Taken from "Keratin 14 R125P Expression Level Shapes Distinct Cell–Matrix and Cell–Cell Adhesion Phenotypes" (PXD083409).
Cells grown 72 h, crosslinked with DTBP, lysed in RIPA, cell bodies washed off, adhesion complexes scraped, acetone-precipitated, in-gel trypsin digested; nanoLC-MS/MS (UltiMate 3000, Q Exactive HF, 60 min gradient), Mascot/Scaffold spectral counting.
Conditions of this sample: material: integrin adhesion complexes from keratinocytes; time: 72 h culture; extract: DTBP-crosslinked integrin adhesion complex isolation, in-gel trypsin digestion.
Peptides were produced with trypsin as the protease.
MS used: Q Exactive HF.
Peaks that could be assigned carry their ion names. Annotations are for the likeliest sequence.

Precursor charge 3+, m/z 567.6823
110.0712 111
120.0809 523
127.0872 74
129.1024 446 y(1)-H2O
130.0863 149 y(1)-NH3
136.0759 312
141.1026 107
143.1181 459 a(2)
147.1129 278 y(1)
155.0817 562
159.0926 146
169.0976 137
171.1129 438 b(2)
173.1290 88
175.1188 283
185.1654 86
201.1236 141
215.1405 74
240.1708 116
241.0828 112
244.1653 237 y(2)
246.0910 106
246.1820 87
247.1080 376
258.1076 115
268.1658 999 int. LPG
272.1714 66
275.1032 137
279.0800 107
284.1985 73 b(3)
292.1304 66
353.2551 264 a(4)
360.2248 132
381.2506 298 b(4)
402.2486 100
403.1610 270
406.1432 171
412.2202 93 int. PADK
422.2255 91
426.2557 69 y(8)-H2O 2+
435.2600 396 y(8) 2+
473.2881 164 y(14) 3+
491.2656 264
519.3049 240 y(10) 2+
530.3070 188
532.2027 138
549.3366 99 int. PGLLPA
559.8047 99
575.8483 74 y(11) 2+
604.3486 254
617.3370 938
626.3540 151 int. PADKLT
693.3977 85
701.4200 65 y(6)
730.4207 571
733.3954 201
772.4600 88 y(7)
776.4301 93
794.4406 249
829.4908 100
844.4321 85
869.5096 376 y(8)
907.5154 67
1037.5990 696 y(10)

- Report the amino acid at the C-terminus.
  Lysine, i.e. K.

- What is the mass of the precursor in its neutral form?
  In daltons, 1700.025, from (m/z − 1.00728) × 3.

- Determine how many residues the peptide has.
  The peptide is 17 residues long.

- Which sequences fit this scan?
  GLLPGLLPAPADKLTPK (very high)